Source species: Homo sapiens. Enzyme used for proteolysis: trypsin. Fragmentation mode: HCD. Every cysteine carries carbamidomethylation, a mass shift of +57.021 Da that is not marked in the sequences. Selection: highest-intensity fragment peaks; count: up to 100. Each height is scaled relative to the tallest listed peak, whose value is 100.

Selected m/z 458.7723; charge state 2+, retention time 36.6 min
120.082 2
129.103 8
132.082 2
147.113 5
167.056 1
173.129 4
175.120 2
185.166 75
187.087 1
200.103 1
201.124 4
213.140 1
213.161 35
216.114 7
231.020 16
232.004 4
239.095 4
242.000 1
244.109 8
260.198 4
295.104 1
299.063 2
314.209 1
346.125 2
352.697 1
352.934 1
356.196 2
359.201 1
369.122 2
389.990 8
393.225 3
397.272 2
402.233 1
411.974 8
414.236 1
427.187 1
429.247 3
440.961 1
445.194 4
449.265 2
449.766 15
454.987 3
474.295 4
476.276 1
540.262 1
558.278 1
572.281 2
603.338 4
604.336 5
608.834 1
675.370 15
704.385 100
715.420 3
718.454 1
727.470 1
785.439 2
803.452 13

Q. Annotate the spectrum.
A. y1 +K 147.113, y2 +L 260.198, y4 +DV 474.295, y5 +E 603.338, y6 +T 704.385, y6^2 352.697, y7 +V 803.452, y7^2 402.233, b2 +LV 213.161, b3 +T 314.209, b5 +ED 558.278, y1-H2O 129.103, y7-H2O 785.439, y7-H2O^2 393.225, a2 185.166, precursor-H2O^2 449.766, int VT-CO 173.129, int VT 201.124, int TED 346.125, int VTED 445.194

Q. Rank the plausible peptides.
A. LVTEDVLK
ID confidence: confident
Other candidates: none in contention

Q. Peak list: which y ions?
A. y1, y2, y4, y5, y6 and y7.

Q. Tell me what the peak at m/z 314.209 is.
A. The signal at m/z 314.209 is annotated b3: the first 3 residues (LVT), charge 1+.

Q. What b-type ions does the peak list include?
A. b2, b3 and b5.